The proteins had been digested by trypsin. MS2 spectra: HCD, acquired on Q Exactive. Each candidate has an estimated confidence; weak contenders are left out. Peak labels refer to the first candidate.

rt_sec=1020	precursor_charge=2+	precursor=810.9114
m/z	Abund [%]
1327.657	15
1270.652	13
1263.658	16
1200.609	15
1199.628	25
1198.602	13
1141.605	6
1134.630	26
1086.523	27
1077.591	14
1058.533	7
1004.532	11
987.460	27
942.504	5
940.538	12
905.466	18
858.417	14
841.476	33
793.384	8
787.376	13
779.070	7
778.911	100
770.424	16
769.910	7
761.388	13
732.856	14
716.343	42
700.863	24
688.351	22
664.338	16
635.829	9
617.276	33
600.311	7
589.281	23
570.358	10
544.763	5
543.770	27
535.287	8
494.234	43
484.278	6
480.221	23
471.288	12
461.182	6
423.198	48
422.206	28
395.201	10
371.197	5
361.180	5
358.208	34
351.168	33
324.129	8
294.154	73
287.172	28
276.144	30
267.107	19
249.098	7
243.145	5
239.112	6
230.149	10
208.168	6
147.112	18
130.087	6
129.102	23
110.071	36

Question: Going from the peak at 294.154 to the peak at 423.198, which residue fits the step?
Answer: It works out to 129.044, which fits glutamate (E) (residue mass 129.043).

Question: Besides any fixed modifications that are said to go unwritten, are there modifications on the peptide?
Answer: Yes: oxidation on M15.

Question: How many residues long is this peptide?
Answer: A total of 16 residues.

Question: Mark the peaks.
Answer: 147.11: y1, 351.17: y3, 422.21: y4, 535.29: y5, 905.47: y9, 1004.53: y10, 1141.61: y11, 1198.60: y12, 732.86: y14++, 294.15: b3, 423.20: b4, 480.22: b5, 617.28: b6, 716.34: b7, 787.38: b8, 858.42: b9, 987.46: b10, 494.23: b10++, 1086.52: b11, 543.77: b11++, 1199.63: b12, 600.31: b12++, 1270.65: b13, 635.83: b13++, 1327.66: b14, 664.34: b14++, 130.09: y1-NH3, 230.15: y2-CH4SO, 287.17: y3-CH4SO, 358.21: y4-CH4SO, 471.29: y5-CH4SO, 570.36: y6-CH4SO, 841.48: y9-CH4SO, 940.54: y10-CH4SO, 1263.66: y13-CH4SO, 700.86: y14-CH4SO++, 276.14: b3-H2O, 129.10: a2, 395.20: a4, 589.28: a6, 688.35: a7, 1058.53: a11, 778.91: parent-CH4SO++, 239.11: internal HE-CO, 249.10: internal HE-H2O, 267.11: internal HE, 324.13: internal HEG, 110.07: immonium H

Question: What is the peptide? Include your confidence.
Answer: GVHEGHVAAEVIAGM(+15.99)K
Match probability: 0.99

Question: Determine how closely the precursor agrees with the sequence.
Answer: Theoretical m/z 810.9118; mass error -0.4 ppm.

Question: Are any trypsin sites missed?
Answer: The peptide contains none.

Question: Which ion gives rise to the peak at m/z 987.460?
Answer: The signal at m/z 987.460 corresponds to b10, namely the first 10 residues (GVHEGHVAAE), charge 1+.